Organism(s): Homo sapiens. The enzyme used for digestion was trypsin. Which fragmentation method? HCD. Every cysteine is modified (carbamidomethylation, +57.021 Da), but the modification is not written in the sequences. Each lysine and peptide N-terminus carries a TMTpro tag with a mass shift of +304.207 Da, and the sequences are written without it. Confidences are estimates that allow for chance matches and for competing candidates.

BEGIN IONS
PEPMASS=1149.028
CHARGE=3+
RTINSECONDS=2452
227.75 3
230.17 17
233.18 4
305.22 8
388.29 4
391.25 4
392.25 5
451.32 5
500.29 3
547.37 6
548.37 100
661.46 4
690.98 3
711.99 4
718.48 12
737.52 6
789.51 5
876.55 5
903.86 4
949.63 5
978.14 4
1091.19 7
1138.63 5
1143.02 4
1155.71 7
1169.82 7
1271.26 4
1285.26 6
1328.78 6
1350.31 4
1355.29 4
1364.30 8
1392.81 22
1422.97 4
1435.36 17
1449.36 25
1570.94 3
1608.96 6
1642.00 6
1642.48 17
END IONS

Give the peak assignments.
- y2, 548.37
- b20^2, 1449.36
- b19^2, 1392.81
- y4, 718.48
- whole tag, 305.22
- b18^2, 1364.30
- b13^2, 1155.71
- b12^2, 1091.19
- b2, 1169.82
- b16^2, 1285.26
- b1, 737.52
- b17^2, 1328.78
- y6, 876.55
- y1, 451.32
- y5, 789.51
- b9^2, 949.63
- y20^2, 1138.63
- precursor-18^3, 1143.02
- b18-18^2, 1355.29
- b10^2, 978.14
- b4^2, 711.99
- b4, 1422.97
- y3, 661.46

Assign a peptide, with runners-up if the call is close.
KKPRPPPALGPEETSASAGLPK (99%)

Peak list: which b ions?
b1, b2, b4, b9, b10, b12, b13, b16, b17, b18, b19 and b20.

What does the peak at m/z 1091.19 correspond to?
m/z 1091.19: b12^2, the first 12 residues (KKPRPPPALGPE), charge 2+.

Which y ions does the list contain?
y1, y2, y3, y4, y5, y6 and y20.